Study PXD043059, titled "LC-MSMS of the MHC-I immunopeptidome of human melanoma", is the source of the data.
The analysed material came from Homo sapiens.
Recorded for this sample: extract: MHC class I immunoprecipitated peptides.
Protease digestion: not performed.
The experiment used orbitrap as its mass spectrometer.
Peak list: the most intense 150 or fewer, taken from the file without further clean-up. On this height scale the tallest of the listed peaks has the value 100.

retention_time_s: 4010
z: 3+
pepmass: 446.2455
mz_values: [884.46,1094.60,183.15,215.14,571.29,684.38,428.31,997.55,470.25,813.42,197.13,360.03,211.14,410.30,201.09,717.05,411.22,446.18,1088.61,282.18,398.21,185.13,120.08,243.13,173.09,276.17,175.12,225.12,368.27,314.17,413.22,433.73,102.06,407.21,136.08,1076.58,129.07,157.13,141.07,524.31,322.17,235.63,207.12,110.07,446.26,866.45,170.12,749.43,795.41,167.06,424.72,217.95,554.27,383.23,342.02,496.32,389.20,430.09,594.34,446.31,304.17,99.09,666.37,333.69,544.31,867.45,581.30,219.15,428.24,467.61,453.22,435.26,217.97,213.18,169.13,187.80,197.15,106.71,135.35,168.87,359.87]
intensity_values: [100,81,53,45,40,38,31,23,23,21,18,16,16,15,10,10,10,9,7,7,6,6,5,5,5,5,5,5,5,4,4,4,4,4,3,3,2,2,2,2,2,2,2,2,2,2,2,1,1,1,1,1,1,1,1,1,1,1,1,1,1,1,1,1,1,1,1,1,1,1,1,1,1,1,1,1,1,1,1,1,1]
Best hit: ELPIAELTGHTR (secure, 99%)
Elemental formula: C58H97N17O19; Matched intensity: 79%; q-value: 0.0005; Species: Homo sapiens
Fragment assignments: y8 (884.46) | y10 (1094.60) | int. LP-CO (183.15) | a2 (215.14) | y5 (571.29) | y6 (684.38) | y9 (997.55) | y4 (470.25) | y7 (813.42) | int. LP (211.14) | int. AE (201.09) | int. PIAE (411.22) | int. PIA (282.18) | y7-H2O++ (398.21) | int. IA (185.13) | b2 (243.13) | int. AE-CO (173.09) | y2 (276.17) | y1 (175.12) | b2-H2O (225.12) | int. IAE (314.17) | y3 (413.22) | y8-H2O++ (433.73) | a1 (102.06) | y7++ (407.21) | y10-H2O (1076.58) | int. IA-CO (157.13) | b5 (524.31) | b3-H2O (322.17) | y4++ (235.63) | y3++ (207.12) | H immonium (110.07) | y8-H2O (866.45) | y7-H2O (795.41) | y5-NH3 (554.27) | a5 (496.32) | y6-H2O (666.37) | y6-H2O++ (333.69) | y8-H2O isotope (867.45) | y4-NH3 (453.22) | b4-H2O (435.26)